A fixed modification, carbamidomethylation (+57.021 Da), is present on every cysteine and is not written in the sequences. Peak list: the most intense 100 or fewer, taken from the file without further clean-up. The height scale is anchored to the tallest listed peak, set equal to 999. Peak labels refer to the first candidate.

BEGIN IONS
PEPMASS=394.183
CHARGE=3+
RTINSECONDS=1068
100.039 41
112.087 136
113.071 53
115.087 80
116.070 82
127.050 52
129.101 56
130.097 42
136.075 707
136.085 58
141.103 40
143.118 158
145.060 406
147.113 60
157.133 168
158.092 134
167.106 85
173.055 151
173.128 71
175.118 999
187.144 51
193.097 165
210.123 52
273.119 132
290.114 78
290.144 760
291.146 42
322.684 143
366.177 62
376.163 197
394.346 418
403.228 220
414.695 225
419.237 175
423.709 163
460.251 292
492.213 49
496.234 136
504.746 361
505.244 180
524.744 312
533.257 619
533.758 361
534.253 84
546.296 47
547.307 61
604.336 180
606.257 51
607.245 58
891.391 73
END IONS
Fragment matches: imm R-NH3 = 112.087 | imm Y = 136.075 | a2 = 145.060 | y1-NH3 = 158.092 | b2 = 173.055 | y1 = 175.118 | y2-NH3 = 273.119 | y2 = 290.144 | y2 iso1 = 291.146 | y3 = 403.228 | y7-NH3 2+ = 414.695 | y4 = 460.251 | b4 = 492.213 | y8-NH3 2+ = 496.234 | y8 2+ = 504.746 | y8 2+ iso1 = 505.244 | y9-NH3 2+ = 524.744 | y9 2+ = 533.257 | y9 2+ iso1 = 533.758 | b5 = 607.245 | b8 = 891.391
First choice: N[+0.9840]GYRDNGLDR, 99%
Chemical formula: C47H73N17O19 | Intensity explained: 68% | Neutral mass: 1179.527 Da | Order not fixed by the main ion series: Y3-R4

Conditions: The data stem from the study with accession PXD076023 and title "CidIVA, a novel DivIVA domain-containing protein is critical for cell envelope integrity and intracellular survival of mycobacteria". Sample conditions: organism: Mycobacterium smegmatis; material: cell lysate immunoprecipitate; treatment: anti-FLAG pull-down; time: 12 h growth. Enzyme: trypsin. Fragmentation: HCD; instrument: orbitrap.